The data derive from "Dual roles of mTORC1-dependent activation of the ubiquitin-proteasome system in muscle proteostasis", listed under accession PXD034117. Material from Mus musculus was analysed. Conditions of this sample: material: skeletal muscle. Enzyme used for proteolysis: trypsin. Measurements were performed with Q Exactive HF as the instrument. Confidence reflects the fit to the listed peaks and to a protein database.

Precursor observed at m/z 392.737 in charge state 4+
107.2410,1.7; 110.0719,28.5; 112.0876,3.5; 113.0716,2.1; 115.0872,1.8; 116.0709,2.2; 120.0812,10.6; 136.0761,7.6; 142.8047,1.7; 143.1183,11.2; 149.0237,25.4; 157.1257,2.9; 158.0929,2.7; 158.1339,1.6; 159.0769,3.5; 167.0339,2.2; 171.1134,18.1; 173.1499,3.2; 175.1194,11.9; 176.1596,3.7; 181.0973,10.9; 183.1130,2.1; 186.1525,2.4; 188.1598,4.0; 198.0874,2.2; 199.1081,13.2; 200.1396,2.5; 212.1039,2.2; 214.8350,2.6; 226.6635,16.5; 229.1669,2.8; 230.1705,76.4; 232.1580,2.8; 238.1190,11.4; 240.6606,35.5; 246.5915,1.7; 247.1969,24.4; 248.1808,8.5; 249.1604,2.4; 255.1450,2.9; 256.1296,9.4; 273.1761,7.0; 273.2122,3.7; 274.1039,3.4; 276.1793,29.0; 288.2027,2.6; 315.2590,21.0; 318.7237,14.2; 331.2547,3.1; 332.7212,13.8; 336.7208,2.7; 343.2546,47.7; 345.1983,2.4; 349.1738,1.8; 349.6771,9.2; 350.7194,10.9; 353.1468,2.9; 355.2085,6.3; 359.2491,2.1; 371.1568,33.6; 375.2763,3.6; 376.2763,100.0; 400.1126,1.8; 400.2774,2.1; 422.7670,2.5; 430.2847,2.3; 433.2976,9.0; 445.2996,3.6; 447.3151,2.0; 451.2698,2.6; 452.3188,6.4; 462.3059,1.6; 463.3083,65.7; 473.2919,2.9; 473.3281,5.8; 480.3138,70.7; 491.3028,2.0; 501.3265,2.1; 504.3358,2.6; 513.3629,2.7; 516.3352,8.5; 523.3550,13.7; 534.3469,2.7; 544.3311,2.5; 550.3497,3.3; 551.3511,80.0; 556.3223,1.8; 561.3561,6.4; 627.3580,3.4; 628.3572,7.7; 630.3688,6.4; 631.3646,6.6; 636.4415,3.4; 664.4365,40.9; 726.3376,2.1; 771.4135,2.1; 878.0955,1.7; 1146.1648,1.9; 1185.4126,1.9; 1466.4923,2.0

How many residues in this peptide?
Residue count: 11.

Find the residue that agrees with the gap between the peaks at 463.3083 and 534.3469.
Here the gap is 71.0386, a match for alanine (A) with its residue mass of 71.0371.

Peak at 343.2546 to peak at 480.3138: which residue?
It works out to 137.0592, which fits histidine (H) (residue mass 137.0589).

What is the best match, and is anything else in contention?
(+229.16)-IHALPTGDASK(+229.16)
Certainty: near certain
Other candidates: nothing close

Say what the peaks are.
| m/z | ion |
|---|---|
| 110.0719 | imm H |
| 159.0769 | internal TG |
| 171.1134 | internal PT-CO |
| 181.0973 | internal PT-H2O |
| 199.1081 | internal PT |
| 230.1705 | cleaved tag |
| 232.1580 | y2++ |
| 238.1190 | internal PTG-H2O |
| 240.6606 | b2++ |
| 256.1296 | internal PTG |
| 274.1039 | internal TGD |
| 276.1793 | b3++ |
| 315.2590 | a1 |
| 332.7212 | b4++ |
| 343.2546 | b1 |
| 359.2491 | y1-NH3 |
| 371.1568 | internal PTGD |
| 376.2763 | y1 |
| 422.7670 | b6-H2O++ |
| 445.2996 | y2-H2O |
| 452.3188 | a2 |
| 462.3059 | b2-H2O |
| 463.3083 | y2 |
| 480.3138 | b2 |
| 516.3352 | y3-H2O |
| 523.3550 | a3 |
| 534.3469 | y3 |
| 551.3511 | b3 |
| 631.3646 | y4-H2O |
| 636.4415 | a4 |
| 664.4365 | b4 |